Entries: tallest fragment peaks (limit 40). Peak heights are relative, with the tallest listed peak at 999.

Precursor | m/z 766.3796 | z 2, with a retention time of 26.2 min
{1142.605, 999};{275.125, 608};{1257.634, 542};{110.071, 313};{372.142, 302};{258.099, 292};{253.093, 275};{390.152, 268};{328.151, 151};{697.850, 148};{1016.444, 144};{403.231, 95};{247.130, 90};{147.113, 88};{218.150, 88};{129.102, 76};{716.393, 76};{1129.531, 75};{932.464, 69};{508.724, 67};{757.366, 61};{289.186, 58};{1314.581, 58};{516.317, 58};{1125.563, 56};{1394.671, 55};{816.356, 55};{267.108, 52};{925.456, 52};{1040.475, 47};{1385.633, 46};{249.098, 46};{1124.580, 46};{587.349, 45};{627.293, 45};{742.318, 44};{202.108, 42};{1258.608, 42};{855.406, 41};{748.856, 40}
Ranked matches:
* HHDPLTDEALNAAK (99%)
Modified residues: none | Formula: C65H102N20O23 | Matched intensity: 84% | Bond coverage: 11 of 13 | Protein: 3-isopropylmalate dehydrogenase (LEU1, Q6TWC4) | Position in protein: 54-67 | Measured neutral mass: 1530.745 Da | Stretches of unproven order: P4-L5, T6-D7
Peaks accounted for: y1 +K at 147.113; y2 +A at 218.150; y3 +A at 289.186; y4 +N at 403.231; y5 +L at 516.317; y6 +A at 587.349; y7 +E at 716.393; y9 +TD at 932.464; y11 +PL at 1142.605; y12 +D at 1257.634; y13 +H at 1394.671; y13^2+ at 697.850; b2 +HH at 275.125; b3 +D at 390.152; b7 at 816.356; b9 +EA at 1016.444; b9^2+ at 508.724; b10 +L at 1129.531; b13 +NAA at 1385.633; y1-H2O at 129.102; y11-H2O at 1124.580; y11-NH3 at 1125.563; b3-H2O at 372.142; a2 at 247.130; precursor-H2O^2+ at 757.366; internal HD at 253.093; internal PLTDEA at 627.293; imm(H) at 110.071

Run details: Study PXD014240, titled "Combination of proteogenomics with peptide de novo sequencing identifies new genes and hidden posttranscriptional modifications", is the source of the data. Sample origin: Sordaria macrospora. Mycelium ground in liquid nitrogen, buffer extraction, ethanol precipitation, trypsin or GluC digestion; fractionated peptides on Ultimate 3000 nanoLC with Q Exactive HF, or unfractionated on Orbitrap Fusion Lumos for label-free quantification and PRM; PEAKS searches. Recorded for this sample: strain: R19027 (wild type); genotype: wild type; genome: PRJNA391581; material: mycelium; time: 7 days; medium: BMM liquid medium; method: trypsin digestion, pH 8. Peptides were generated by digestion with trypsin.